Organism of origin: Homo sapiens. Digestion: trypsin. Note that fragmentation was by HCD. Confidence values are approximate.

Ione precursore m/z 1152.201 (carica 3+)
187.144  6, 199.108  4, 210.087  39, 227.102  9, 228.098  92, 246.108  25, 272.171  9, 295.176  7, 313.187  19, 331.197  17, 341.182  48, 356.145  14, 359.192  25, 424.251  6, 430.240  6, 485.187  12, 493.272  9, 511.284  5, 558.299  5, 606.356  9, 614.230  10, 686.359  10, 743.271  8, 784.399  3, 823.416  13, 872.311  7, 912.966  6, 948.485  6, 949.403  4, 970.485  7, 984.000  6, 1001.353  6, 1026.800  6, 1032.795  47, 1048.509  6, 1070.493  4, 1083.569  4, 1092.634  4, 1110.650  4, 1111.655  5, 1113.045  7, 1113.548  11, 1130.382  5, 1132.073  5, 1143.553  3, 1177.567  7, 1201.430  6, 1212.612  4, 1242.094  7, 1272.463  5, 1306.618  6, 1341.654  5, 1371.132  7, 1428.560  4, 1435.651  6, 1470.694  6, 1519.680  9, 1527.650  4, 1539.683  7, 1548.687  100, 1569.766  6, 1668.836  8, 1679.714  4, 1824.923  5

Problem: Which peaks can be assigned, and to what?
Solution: [(199.11, "int. TP"), (227.10, "int. PE"), (228.10, "b_2-H2O"), (246.11, "b_2"), (272.17, "y_2"), (331.20, "a_3"), (341.18, "b_3-H2O"), (356.15, "int. PEE"), (359.19, "b_3"), (430.24, "y_4"), (485.19, "int. PEEE"), (558.30, "y_5"), (614.23, "int. PEEEE"), (686.36, "y_6"), (743.27, "int. PEEEEE"), (823.42, "y_7"), (912.97, "y_16 2+"), (948.49, "y_17 2+"), (970.49, "y_8"), (984.00, "y_18 2+"), (1032.80, "y_27 3+"), (1070.49, "y_28 3+"), (1083.57, "y_9"), (1113.05, "y_20 2+"), (1113.55, "y_20 2+ isotope"), (1177.57, "y_21 2+"), (1212.61, "y_10"), (1242.09, "y_22 2+"), (1306.62, "y_23 2+"), (1341.65, "y_11"), (1371.13, "y_24 2+"), (1435.65, "y_25 2+"), (1470.69, "y_12"), (1539.68, "y_27-H2O 2+"), (1548.69, "y_27 2+"), (1569.77, "y_13"), (1668.84, "y_14"), (1824.92, "y_16")]

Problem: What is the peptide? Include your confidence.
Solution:
- (carb)-TTIPEEEEEEEEAAGVVVEEELFHQQGTPR - near certain